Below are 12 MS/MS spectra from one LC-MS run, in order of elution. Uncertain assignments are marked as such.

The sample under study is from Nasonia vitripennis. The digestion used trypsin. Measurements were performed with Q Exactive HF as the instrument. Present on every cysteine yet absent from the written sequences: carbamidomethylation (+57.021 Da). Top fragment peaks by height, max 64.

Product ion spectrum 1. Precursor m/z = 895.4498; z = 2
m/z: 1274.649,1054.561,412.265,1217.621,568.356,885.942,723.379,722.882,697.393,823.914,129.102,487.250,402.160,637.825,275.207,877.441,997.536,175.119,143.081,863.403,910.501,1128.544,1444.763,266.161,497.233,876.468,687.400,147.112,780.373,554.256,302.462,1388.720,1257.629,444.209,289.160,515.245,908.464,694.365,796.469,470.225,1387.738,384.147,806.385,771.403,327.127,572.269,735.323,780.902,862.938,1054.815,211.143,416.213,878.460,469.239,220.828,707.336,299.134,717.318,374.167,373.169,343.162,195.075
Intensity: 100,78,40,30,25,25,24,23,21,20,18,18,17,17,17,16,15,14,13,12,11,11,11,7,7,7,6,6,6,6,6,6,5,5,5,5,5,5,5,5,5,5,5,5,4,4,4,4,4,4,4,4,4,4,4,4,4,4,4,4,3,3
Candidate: AASDGLGYGSNVEGVHKK as its M+1 isotope
ID confidence: 99%
Next best: -
Peaks accounted for: 129.102 y1-H2O+; 143.081 b2+; 147.112 y1+; 266.161 HK internal; 275.207 y2+; 327.127 b4-H2O+; 343.162 NVE internal; 373.169 SDGL internal; 374.167 a5+; 384.147 b5-H2O+; 402.160 b5+; 412.265 y3+; 487.250 a6+; 497.233 b6-H2O+; 515.245 b6+; 554.256 b7-H2O+; 568.356 y5+; 572.269 b7+; 637.825 y12++; 694.365 y13++; 697.393 y6+; 707.336 a8+; 717.318 b8-H2O+; 722.882 y14++; 723.379 y14++ 13C; 735.323 b8+; 771.403 y15-H2O++; 796.469 y7+; 823.914 y16++; 885.942 precursor-H2O++; 910.501 y8+; 997.536 y9+; 1054.561 y10+; 1217.621 y11+; 1257.629 y12-NH3+; 1274.649 y12+; 1387.738 y13+; 1444.763 y14+

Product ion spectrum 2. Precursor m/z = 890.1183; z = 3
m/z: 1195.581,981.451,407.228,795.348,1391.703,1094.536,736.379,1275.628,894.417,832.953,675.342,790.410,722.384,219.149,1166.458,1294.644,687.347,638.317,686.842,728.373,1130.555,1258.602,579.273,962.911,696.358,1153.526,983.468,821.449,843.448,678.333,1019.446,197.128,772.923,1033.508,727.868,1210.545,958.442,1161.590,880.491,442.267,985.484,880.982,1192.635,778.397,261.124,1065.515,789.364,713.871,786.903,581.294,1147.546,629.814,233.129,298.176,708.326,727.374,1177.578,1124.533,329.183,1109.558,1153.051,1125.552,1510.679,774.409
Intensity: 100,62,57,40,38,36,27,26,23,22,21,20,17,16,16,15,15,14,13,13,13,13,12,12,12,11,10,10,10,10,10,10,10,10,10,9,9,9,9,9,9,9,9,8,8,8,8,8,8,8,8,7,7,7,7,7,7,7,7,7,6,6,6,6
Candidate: KAELNSFKDQNPVTLSVSEGDPYK as its M+2 isotope
ID confidence: 99%
Next best: -
Peaks accounted for: 197.128 PV internal; 233.129 PY-CO internal; 261.124 PY internal; 298.176 PVT internal; 329.183 b3+; 407.228 y3+; 442.267 b4+; 579.273 y5+; 581.294 b10++; 629.814 b11-NH3++; 638.317 b11++; 678.333 b12-NH3++; 686.842 b12++; 687.347 y13-H2O++; 696.358 y13++; 708.326 y6+; 727.374 b13-H2O++; 727.868 b13-NH3++; 728.373 b13-NH3++ 13C; 736.379 b13++; 778.397 b14-NH3++; 786.903 b14++; 790.410 b7+; 795.348 y7+; 843.448 b15++; 894.417 y8+; 981.451 y9+; 1094.536 y10+; 1130.555 b21++; 1161.590 b10+; 1177.578 y11-H2O+; 1195.581 y11+; 1258.602 b11-NH3+; 1275.628 b11+; 1294.644 y12+; 1391.703 y13+

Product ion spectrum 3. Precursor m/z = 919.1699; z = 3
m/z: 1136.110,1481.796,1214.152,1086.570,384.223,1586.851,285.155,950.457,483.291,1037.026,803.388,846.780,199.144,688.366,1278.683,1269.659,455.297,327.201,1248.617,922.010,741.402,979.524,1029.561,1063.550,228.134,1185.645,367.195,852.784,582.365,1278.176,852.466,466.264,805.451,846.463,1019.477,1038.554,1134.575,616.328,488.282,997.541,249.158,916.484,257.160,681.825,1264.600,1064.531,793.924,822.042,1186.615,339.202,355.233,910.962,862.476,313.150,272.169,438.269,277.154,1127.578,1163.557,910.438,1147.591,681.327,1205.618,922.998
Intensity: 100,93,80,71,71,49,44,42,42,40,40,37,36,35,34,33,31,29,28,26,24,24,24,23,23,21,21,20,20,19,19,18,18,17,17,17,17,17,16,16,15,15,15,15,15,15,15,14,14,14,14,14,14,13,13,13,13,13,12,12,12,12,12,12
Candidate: VVQGVVVDDAGKPLKNAIFDAEGNAVK as its M+2 isotope
ID confidence: 99%
Next best: -
Peaks accounted for: 199.144 b2+; 228.134 VQ internal; 257.160 AGK internal; 285.155 VQG internal; 327.201 b3+; 355.233 GVVV internal; 367.195 b4-NH3+; 384.223 b4+; 455.297 a5+; 466.264 b5-NH3+; 483.291 b5+; 488.282 y5+; 582.365 b6+; 688.366 y7+; 793.924 y15++; 803.388 y8+; 922.010 y18++; 950.457 y9+; 979.524 y19++; 1037.026 y20++; 1063.550 y10+; 1086.570 y21++; 1127.578 y22-NH3++; 1134.575 y11+; 1136.110 y22++; 1185.645 y23++; 1205.618 y24-NH3++; 1214.152 y24++; 1248.617 y12+; 1269.659 y25-NH3++; 1278.176 y25++; 1278.683 y25++ 13C; 1586.851 y15+

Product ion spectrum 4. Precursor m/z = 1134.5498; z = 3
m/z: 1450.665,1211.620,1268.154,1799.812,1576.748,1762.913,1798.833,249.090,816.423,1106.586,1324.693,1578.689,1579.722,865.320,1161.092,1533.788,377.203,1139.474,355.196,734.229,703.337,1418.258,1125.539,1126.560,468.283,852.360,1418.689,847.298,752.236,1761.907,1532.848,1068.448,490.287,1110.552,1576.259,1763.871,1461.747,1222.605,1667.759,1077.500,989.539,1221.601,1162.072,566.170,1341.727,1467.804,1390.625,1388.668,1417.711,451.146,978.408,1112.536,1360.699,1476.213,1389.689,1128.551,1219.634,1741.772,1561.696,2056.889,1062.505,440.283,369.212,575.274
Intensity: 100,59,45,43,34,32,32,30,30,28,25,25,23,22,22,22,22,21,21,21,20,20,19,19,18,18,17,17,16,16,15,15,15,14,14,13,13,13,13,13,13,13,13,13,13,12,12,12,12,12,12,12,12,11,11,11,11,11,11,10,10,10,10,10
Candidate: TM[+15.9949]SDDGEIITTTQEVTEATNEKGETIVITEK as its M+2 isotope
ID confidence: 90%
Next best: -
Peaks accounted for: 249.090 b2+; 377.203 y3+; 451.146 b4+; 490.287 y4+; 566.170 b5+; 734.229 b7-H2O+; 752.236 b7+; 847.298 b8-H2O+; 865.320 b8+; 978.408 b9+; 989.539 y9+; 1110.552 y20++; 1112.536 precursor-CH4SO+++; 1161.092 y21++; 1211.620 y22++; 1268.154 y23++; 1324.693 y24++; 1417.711 y26++; 1576.259 y29++; 1576.748 y29++ 13C; 1762.913 y16+

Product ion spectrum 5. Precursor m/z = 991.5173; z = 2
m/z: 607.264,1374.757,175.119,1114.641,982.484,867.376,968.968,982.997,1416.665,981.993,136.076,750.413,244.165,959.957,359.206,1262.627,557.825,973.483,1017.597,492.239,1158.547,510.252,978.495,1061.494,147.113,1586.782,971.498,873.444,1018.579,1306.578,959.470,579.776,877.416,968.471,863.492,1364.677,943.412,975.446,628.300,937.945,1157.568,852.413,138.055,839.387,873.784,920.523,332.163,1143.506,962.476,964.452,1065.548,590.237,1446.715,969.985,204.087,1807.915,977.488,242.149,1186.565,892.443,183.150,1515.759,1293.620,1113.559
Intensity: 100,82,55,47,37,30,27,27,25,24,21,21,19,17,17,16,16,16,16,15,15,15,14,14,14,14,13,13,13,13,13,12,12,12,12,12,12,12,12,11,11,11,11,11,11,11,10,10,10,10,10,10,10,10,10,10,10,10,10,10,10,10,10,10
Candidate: MFGRDPYPPPPPPPFLR as its M+1 isotope
ID confidence: 99%
Next best: -
Peaks accounted for: 136.076 immonium Y; 175.119 y1+; 492.239 b4+; 557.825 y10++; 579.776 b10++; 590.237 b5-NH3+; 607.264 b5+; 628.300 b11++; 839.387 a7+; 867.376 b7+; 920.523 y8+; 964.452 b8+; 981.993 precursor-H2O++; 982.484 precursor-NH3++; 1017.597 y9+; 1061.494 b9+; 1114.641 y10+; 1158.547 b10+; 1374.757 y12+

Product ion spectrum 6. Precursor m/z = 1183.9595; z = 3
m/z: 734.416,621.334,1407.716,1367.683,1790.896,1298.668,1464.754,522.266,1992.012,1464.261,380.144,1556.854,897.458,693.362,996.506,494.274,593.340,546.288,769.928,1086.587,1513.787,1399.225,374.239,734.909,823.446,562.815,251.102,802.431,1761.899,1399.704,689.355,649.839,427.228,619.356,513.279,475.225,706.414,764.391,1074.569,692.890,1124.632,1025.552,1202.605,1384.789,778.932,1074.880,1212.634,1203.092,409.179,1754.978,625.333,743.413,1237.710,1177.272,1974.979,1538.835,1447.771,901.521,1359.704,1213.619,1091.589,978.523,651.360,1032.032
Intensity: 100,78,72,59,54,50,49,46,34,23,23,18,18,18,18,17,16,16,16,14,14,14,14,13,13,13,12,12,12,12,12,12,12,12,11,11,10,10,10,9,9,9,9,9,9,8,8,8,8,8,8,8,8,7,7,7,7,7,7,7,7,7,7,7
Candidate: VIDGHVIPGHVLFTAPTPSNKPYETLAFGDNLK as its M+2 isotope
ID confidence: 99%
Next best: -
Peaks accounted for: 374.239 y3+; 409.179 DGHV internal; 427.228 PSNK internal; 494.274 a5+; 513.279 b10++; 522.266 b5+; 546.288 y5+; 562.815 b11++; 593.340 a6+; 619.356 b12++; 621.334 b6+; 625.333 PTPSNK internal; 651.360 PGHVLF internal; 692.890 b13++; 693.362 y6+; 734.416 b7+; 743.413 b14++; 764.391 y7+; 769.928 b15-H2O++; 778.932 b15++; 897.458 y16++; 978.523 y9+; 996.506 y18++; 1025.552 b10+; 1032.032 y19++; 1124.632 b11+; 1177.272 precursor-H2O+++; 1212.634 y22++; 1237.710 b12+; 1367.683 y12+; 1384.789 b13+; 1399.225 y26-NH3++; 1407.716 y26++; 1464.261 y27++; 1464.754 y27++ 13C; 1513.787 y28++; 1538.835 b15-H2O+; 1556.854 b15+; 1754.978 b17+; 1974.979 y18-NH3+; 1992.012 y18+

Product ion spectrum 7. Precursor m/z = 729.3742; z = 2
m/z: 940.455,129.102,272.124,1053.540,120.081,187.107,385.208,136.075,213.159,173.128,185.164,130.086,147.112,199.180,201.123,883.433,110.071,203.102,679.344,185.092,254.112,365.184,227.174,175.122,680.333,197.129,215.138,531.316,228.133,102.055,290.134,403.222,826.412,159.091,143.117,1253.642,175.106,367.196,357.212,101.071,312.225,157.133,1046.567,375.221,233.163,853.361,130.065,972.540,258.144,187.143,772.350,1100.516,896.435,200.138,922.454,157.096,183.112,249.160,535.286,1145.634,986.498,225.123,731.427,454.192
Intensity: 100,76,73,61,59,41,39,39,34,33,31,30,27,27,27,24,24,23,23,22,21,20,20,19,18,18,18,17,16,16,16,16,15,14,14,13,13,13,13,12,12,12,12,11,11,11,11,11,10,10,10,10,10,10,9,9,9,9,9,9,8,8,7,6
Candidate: TTSILGGFGSGLSMK as its M+2 isotope
ID confidence: 90%
Next best: -
Peaks accounted for: 120.081 immonium F; 129.102 y1-H2O+; 130.086 y1-NH3+; 147.112 y1+; 173.128 SI-CO internal; 175.106 a2+; 183.112 SI-H2O internal; 185.092 b2-H2O+; 199.180 IL-CO internal; 201.123 SI internal; 203.102 b2+; 227.174 IL internal; 228.133 LGG internal; 258.144 SGL internal; 272.124 b3-H2O+; 290.134 b3+; 365.184 y3+; 375.221 a4+; 385.208 b4-H2O+; 403.222 b4+; 535.286 y5+; 679.344 y7+; 826.412 y8+; 883.433 y9+; 940.455 y10+; 1053.540 y11+; 1253.642 y13+

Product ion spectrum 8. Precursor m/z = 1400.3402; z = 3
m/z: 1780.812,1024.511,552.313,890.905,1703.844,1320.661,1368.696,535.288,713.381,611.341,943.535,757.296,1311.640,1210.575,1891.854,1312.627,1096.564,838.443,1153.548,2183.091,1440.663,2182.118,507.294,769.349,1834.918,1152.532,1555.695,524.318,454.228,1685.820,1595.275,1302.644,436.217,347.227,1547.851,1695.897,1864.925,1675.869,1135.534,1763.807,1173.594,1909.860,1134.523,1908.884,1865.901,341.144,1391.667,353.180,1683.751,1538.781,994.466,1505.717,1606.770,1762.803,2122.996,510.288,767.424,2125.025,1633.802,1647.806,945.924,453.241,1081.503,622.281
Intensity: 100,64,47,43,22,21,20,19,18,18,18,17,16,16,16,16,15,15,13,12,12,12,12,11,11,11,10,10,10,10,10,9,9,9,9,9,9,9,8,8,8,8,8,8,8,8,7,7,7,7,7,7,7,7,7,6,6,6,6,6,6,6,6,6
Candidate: LGPNAVPFTFEFPQSAPSSVTLQPGADETGEPCGVTYTVK as its M+3 isotope
ID confidence: 80%
Next best: LGPNAVPFTFEFPQSAPSSVTLQ[+0.9840]PGADETGEPCGVTYTVK as its M+2 isotope [10%]
A deamidated peptide is hard to tell from a heavier isotope of the unmodified one.
Peaks accounted for under the best match: 341.144 PGAD internal; 347.227 y3+; 436.217 b5-NH3+; 453.241 b5+; 510.288 y4+; 524.318 a6+; 535.288 b6-NH3+; 552.313 b6+; 611.341 y5+; 767.424 y7+; 769.349 y14-H2O++; 890.905 y17++; 945.924 y18-H2O++; 1024.511 y9+; 1135.534 y10-H2O+; 1153.548 y10+; 1173.594 b11+; 1210.575 y11+; 1302.644 b12-H2O+; 1311.640 y12+; 1320.661 b12+; 1440.663 y13+; 1555.695 y14+; 1683.751 y16+; 1685.820 b16-H2O+; 1703.844 b16+; 1762.803 y17-H2O+; 1763.807 y17-H2O+ 13C; 1780.812 y17+; 1891.854 y18-NH3+; 1908.884 y18+; 2122.996 y20+

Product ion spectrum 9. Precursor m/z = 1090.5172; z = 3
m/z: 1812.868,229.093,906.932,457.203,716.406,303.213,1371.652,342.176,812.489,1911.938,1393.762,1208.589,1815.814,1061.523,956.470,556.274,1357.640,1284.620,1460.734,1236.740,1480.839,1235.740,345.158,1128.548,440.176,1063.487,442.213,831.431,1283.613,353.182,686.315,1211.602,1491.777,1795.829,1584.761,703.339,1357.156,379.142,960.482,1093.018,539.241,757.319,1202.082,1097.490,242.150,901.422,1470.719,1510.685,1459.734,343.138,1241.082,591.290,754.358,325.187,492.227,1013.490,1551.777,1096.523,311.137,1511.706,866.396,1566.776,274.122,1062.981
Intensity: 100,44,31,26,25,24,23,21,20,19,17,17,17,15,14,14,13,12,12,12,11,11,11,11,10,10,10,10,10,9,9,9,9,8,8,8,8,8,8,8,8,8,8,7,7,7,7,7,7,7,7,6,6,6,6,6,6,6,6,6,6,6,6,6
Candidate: NNIDVFYFACIVPMNVYFTEDGQLDKR as its M+1 isotope
ID confidence: 99%
Next best: -
Peaks accounted for: 229.093 b2+; 242.150 QL internal; 274.122 CI internal; 303.213 y2+; 311.137 FY internal; 342.176 b3+; 345.158 ACI internal; 379.142 FAC internal; 440.176 b4-NH3+; 442.213 VPMN internal; 457.203 b4+; 492.227 FACI internal; 539.241 b5-NH3+; 556.274 b5+; 686.315 b6-NH3+; 703.339 b6+; 716.406 y6+; 831.431 y7+; 866.396 b7+; 906.932 y15++; 956.470 y16++; 960.482 y8+; 1013.490 b8+; 1061.523 y9+; 1093.018 y18++; 1128.548 y19++; 1202.082 y20++; 1208.589 y10+; 1283.613 y21++; 1357.156 y22++; 1357.640 b11+; 1371.652 y11+; 1470.719 y12+; 1511.706 y25-H2O++; 1566.776 y13-H2O+; 1584.761 y13+; 1795.829 y15-NH3+; 1812.868 y15+; 1911.938 y16+

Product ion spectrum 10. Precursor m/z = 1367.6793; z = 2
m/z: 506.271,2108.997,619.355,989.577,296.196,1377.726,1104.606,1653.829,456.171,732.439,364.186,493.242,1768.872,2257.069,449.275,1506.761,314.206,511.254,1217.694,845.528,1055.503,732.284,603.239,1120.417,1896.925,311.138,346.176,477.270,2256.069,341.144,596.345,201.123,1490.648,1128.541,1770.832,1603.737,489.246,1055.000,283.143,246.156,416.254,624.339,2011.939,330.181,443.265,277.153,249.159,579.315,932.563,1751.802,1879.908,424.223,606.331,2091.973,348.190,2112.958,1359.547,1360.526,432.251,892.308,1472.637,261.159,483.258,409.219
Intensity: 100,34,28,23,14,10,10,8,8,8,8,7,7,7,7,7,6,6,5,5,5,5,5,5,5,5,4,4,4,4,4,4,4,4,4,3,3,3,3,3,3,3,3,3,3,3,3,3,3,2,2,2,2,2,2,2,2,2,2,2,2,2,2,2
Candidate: LSLYFPDQDFECLDGSLIIPYAR as its M+2 isotope
ID confidence: 99%
Next best: -
Peaks accounted for: 201.123 b2+; 246.156 y2+; 249.159 LY-CO internal; 277.153 LY internal; 283.143 YF-CO internal; 296.196 b3-H2O+; 311.138 YF internal; 314.206 b3+; 341.144 PDQ internal; 346.176 SLY-H2O internal; 364.186 SLY internal; 409.219 y3+; 424.223 LYF internal; 449.275 a4+; 456.171 PDQD internal; 477.270 b4+; 489.246 y4-NH3+; 506.271 y4+; 511.254 SLYF internal; 596.345 a5+; 603.239 PDQDF internal; 606.331 b5-H2O+; 619.355 y5+; 624.339 b5+; 732.284 PDQDFE internal; 732.439 y6+; 845.528 y7+; 932.563 y8+; 989.577 y9+; 1055.000 y18++; 1055.503 y18++ 13C; 1104.606 y10+; 1128.541 y19++; 1217.694 y11+; 1377.726 y12+; 1506.761 y13+; 1653.829 y14+; 1768.872 y15+; 1896.925 y16+; 2011.939 y17+; 2091.973 y18-NH3+; 2108.997 y18+; 2256.069 y19+; 2257.069 y19+ 13C

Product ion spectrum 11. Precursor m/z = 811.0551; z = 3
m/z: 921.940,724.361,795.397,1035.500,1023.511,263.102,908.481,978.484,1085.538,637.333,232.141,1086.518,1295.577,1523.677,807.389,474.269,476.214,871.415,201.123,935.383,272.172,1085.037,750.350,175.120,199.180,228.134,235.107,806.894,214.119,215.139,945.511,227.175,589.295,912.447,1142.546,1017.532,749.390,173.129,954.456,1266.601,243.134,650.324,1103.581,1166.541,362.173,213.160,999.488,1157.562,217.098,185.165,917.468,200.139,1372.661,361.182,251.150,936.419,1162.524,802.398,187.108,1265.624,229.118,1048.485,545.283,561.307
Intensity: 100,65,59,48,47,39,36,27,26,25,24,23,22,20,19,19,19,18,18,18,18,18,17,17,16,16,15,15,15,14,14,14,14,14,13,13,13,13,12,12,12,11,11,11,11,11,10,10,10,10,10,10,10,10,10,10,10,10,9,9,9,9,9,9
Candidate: FDVNITELPDEIDLASYIEGR with a sodium ion in place of a proton (+21.982 Da); the site is not settled
ID confidence: 90%
Next best: -
Peaks accounted for: 175.120 y1+; 200.139 NI-CO internal; 201.123 ID-CO internal; 214.119 VN internal; 215.139 IT internal; 228.134 NI internal; 229.118 ID internal; 232.141 y2+; 235.107 a2+; 243.134 EL internal; 263.102 b2+; 361.182 y3+; 362.173 b3+; 474.269 y4+; 476.214 b4+; 589.295 b5+; 637.333 y5+; 724.361 y6+; 750.350 y13++; 795.397 y7+; 806.894 y14++; 807.389 y14++ 13C; 871.415 y15++; 908.481 y8+; 921.940 y16++; 978.484 y17++; 1023.511 y9+; 1035.500 y18++; 1085.037 y19++; 1085.538 y19++ 13C; 1142.546 y20++; 1166.541 b10+; 1265.624 y11+; 1295.577 b11+; 1523.677 b13+

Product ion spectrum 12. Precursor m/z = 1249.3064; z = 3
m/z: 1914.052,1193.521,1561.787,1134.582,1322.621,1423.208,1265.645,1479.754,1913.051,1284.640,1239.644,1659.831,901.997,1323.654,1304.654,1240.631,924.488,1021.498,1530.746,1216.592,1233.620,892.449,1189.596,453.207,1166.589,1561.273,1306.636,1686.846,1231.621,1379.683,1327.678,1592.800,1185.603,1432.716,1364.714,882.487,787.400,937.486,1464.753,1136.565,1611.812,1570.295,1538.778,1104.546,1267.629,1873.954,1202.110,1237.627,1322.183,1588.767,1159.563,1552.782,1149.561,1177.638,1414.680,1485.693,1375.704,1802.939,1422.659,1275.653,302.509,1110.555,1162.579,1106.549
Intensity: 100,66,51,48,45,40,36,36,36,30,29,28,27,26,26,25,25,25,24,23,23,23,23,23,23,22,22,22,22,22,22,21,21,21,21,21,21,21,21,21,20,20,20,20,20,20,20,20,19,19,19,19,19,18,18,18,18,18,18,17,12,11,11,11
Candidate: VVDNPVYLSDLGAALTGADAQELQAVLEEMDITKR as its M+1 isotope
ID confidence: 85%
Next best: something else [15%]
Peaks accounted for: 787.400 b7+; 882.487 b8-H2O+; 892.449 y7+; 937.486 y16++; 1021.498 y8+; 1134.582 y9+; 1265.645 y24++; 1322.183 y25++; 1379.683 y26++; 1414.680 y27-NH3++; 1423.208 y27++; 1479.754 y28++; 1552.782 y29-NH3++; 1561.273 y29++; 1561.787 y29++ 13C; 1611.812 b16-NH3+; 1802.939 y15+; 1873.954 y16+